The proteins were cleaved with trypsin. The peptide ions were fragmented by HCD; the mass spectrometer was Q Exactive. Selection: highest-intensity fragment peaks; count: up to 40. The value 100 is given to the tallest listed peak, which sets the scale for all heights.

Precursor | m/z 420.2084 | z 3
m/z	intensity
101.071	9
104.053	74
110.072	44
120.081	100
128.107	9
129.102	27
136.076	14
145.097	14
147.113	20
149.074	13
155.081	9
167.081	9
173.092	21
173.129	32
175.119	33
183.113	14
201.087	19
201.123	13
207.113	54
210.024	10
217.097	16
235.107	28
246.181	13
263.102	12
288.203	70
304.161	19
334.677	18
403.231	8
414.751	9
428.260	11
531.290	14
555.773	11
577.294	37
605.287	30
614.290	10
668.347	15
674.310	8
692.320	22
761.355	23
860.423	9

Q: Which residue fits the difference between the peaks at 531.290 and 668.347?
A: The separation is 137.057, consistent with histidine (H) at residue mass 137.059.

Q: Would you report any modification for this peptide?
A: The answer is no.

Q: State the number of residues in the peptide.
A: It contains 10 residues.

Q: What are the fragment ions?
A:
mz,ion
175.119,y1
288.203,y2
403.231,y3
531.290,y4
668.347,y5
334.677,y5++
555.773,y9-NH3++
101.071,imm(Q)
104.053,imm(M)
110.072,imm(H)

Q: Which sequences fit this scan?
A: MQMTVHQDIR (confidence 90%)

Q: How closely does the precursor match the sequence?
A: With a calculated m/z of 420.2059, the error comes to +6.0 ppm.

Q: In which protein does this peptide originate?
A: Uncharacterized protein (NEMVEDRAFT_v1g246962, A7SRM2), residues 73 to 82.

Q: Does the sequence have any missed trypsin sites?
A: None.